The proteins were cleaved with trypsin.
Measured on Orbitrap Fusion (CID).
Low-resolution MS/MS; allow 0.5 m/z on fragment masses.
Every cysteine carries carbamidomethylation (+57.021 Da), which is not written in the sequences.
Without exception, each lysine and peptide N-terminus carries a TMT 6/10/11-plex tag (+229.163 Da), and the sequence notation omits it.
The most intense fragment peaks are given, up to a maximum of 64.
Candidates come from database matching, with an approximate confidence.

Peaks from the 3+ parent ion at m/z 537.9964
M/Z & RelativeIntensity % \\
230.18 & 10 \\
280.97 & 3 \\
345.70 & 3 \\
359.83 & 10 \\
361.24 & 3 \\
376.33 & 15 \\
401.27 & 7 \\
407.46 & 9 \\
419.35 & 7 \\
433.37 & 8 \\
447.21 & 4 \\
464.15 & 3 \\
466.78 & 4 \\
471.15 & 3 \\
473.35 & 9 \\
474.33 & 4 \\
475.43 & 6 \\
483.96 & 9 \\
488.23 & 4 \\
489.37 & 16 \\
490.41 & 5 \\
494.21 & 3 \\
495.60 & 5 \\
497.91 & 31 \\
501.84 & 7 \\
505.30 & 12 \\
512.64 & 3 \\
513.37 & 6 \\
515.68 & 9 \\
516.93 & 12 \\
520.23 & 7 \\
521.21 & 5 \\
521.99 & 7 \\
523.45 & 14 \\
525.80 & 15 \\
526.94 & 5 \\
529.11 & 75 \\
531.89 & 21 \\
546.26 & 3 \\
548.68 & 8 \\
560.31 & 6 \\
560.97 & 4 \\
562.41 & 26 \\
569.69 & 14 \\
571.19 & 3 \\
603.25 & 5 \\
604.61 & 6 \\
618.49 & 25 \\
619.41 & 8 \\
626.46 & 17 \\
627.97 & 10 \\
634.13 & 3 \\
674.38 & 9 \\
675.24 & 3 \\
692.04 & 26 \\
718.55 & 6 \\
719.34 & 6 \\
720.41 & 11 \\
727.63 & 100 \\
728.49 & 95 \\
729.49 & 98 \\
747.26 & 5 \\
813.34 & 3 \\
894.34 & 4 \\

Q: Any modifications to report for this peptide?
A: None to report.

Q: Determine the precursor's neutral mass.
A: That works out to 1610.967 Da: (m/z − 1.00728) × 3.

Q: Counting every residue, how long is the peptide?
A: Number of residues: 7.

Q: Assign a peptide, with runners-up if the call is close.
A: MKFEELK
Probability: 99%

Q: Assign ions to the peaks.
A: b2++ = 359.83, b1 = 361.24, y1 = 376.33, y2 = 489.37, y2 iso1 = 490.41, b4++ = 497.91, b5++ = 562.41, y3 = 618.49, y3 iso1 = 619.41, y6++ = 626.46, b2 = 718.55

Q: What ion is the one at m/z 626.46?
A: At m/z 626.46: y6++, corresponding to the last 6 residues (KFEELK), charge 2+.

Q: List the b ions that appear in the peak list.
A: b1, b2, b4 and b5.

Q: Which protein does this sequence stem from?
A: Ubiquitin domain-containing protein 2 (UBTD2, Q8WUN7), residues 205 to 211.

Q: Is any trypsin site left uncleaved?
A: The count is 1, after K2.